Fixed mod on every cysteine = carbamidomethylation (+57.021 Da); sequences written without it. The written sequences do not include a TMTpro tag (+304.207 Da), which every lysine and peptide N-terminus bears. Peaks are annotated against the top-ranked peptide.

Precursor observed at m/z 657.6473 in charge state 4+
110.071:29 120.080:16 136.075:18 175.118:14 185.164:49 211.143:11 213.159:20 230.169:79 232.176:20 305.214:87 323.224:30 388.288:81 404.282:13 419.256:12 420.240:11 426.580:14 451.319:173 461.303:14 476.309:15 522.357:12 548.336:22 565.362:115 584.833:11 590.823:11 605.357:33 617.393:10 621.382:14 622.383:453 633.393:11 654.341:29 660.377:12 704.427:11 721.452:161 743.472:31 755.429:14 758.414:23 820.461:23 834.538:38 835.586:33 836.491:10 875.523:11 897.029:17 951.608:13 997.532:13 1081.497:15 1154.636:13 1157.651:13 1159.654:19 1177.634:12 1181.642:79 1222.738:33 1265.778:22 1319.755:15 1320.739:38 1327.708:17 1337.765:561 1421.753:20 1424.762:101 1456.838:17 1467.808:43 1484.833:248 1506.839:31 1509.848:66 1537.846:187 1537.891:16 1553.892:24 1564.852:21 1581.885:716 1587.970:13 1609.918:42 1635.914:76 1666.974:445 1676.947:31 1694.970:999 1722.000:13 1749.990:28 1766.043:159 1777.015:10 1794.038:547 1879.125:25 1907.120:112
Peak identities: 451.319 (y1+), 565.362 (y2+), 622.383 (y3+), 721.452 (y4+), 834.538 (y5+), 404.282 (b1+), 951.608 (b3+), 476.309 (b3++), 1222.738 (b5+), 1337.765 (b6+), 1484.833 (b7+), 1581.885 (b8+), 1694.970 (b9+), 1794.038 (b10+), 1907.120 (b11+), 548.336 (y2-NH3+), 605.357 (y3-NH3+), 704.427 (y4-NH3+), 1319.755 (b6-H2O+), 1320.739 (b6-NH3+), 660.377 (b6-H2O++), 1467.808 (b7-NH3+), 1564.852 (b8-NH3+), 1777.015 (b10-NH3+), 1456.838 (a7+), 1553.892 (a8+), 1666.974 (a9+), 1766.043 (a10+), 1879.125 (a11+), 185.164 (int(IV-CO)), 211.143 (int(PI)), 213.159 (int(IV)), 120.080 (immonium F), 305.214 (whole tag)
Candidates, best first: {"VKDRDDFPIVLVGNK": "99%"}
Modified residues: only the fixed ones | Intensity explained: 79% | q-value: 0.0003 | Species: Mus musculus

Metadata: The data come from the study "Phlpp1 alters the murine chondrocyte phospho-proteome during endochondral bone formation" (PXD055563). The sample analysed here came from Mus musculus. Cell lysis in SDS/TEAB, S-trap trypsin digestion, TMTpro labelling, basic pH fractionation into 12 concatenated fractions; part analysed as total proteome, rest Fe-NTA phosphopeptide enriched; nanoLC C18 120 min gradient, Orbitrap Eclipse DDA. The sample: material: chondrocytes; extract: total protein (unenriched); fraction: 02. The protease here was trypsin.